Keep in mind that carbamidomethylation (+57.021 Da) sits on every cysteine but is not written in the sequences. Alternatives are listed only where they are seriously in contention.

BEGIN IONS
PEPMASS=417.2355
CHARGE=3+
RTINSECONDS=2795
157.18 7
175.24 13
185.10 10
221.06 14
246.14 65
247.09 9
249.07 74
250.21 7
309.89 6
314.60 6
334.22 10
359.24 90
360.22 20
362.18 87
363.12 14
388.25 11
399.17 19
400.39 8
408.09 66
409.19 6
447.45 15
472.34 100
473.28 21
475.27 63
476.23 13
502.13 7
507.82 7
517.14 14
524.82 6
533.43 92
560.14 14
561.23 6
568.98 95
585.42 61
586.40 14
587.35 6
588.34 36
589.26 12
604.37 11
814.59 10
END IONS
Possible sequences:
* LANHPLTDAGIK, high
Theoretical neutral mass: 1248.6826 Da
Intensity explained: 34%
Cleavages seen: 6 of 11
Organism: Myxococcus xanthus
Measured neutral mass: 1248.685 Da
Peptide ends: one end was not made by the enzyme
Order not fixed by the main ion series: N3-H4, T7-D8, A9-K12
Explained peaks:
m/z 388.25: y4
m/z 604.37: y6
m/z 359.24: y7(2+)
m/z 814.59: y8
m/z 408.09: y8(2+)
m/z 568.98: y11(2+)
m/z 185.10: b2
m/z 157.18: a2
m/z 533.43: y10(2+) or b5

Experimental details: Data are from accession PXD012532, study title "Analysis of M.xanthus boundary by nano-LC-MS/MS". The sample was taken from Myxococcus xanthus DK 1622. Proteomics of Myxococcus xanthus colony boundaries formed between wild-type DK1622 and the incompatible immunity mutant ΔMXAN_0049 on agar plates. Cells from the boundary zone are compared with cells from non-boundary interaction zones (DK1622 against DK1622 and ΔMXAN_0049 against ΔMXAN_0049), with three biological replicates each. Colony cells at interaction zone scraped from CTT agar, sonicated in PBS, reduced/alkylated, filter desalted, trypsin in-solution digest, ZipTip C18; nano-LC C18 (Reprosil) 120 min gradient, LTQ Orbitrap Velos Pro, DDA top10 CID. The proteins underwent trypsin digestion. Measured on LTQ Orbitrap Velos (CID). Fragment m/z values are accurate only to about 0.5.